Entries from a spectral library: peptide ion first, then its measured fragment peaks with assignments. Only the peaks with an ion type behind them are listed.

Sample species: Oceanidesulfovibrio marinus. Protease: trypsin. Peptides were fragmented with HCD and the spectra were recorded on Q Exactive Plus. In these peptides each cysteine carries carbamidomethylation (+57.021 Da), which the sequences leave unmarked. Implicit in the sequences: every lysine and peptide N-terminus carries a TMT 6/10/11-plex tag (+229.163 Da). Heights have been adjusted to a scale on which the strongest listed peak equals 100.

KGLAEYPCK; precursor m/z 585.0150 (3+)
m/z=136.076, I=29 immonium Y
m/z=230.170, I=46 cleaved tag
m/z=317.183, I=47 y3^2
m/z=376.275, I=32 y1
m/z=379.270, I=25 b3^2
m/z=414.789, I=22 b4^2
m/z=479.310, I=100 b5^2
m/z=536.307, I=16 y2
m/z=560.841, I=60 b6^2
m/z=579.011, I=12 parent-H2O^3
m/z=633.359, I=84 y3
m/z=796.423, I=14 y4
m/z=957.614, I=13 b5
Confidence: 99%